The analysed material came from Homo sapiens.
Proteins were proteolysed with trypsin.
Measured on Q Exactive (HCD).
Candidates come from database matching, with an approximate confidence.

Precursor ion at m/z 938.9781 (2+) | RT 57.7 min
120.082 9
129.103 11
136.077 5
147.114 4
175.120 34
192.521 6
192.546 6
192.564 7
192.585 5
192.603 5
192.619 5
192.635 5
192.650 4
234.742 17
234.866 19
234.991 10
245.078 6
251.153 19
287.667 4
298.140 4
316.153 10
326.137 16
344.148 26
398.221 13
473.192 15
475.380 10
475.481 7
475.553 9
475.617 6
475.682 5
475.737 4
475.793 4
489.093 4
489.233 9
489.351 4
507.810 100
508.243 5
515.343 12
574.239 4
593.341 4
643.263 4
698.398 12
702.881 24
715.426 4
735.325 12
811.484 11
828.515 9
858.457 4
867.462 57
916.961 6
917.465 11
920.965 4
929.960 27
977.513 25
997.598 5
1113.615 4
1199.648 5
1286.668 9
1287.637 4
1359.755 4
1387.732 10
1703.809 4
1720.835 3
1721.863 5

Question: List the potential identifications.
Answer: [+27.9949]-DTVETSSDSVIAEIARR
Reliability: 90%

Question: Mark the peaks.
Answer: 175.120 (y1 +R), 515.343 (y4 +IAR), 715.426 (y6 +AE), 828.515 (y7 +I), 507.810 (y9²⁺ +SV), 702.881 (y13²⁺), 867.462 (y16²⁺ +TVE), 245.078 (b2 +[+27.9949]-DT), 344.148 (b3 +V), 473.192 (b4 +E), 574.239 (b5 +T), 698.398 (y6-NH3), 811.484 (y7-NH3), 1199.648 (y11-NH3), 1286.668 (y12-NH3), 1387.732 (y13-NH3), 858.457 (y16-H2O²⁺), 326.137 (b3-H2O), 643.263 (b6-H2O), 316.153 (a3), 929.960 (precursor-H2O²⁺)

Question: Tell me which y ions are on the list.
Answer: y1, y4, y6, y7, y9, y13 and y16.

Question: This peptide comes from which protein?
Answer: Protein SLX4IP (SLX4IP, Q5VYV7), residues 188 to 204.

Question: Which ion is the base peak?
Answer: Assignment for m/z 507.810: y9²⁺, i.e. the last 9 residues (SVIAEIARR), charge 2+.

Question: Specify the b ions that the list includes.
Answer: b2, b3, b4 and b5.